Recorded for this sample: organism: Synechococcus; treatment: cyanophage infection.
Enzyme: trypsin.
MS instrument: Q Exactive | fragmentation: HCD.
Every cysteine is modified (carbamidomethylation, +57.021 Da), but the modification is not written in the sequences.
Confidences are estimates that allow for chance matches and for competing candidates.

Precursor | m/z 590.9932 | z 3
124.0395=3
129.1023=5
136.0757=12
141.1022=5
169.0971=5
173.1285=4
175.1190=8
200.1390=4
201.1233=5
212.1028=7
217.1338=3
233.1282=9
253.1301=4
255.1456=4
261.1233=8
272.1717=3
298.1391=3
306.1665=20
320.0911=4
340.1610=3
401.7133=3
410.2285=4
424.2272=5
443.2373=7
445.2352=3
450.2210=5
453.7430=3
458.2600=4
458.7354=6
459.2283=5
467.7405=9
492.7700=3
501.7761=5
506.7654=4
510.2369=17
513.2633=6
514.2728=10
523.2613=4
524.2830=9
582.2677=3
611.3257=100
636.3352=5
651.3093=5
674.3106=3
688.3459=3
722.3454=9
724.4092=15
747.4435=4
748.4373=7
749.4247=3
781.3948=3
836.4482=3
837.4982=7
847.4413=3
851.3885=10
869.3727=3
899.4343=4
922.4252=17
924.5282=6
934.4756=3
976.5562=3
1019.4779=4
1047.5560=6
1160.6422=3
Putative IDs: no confident match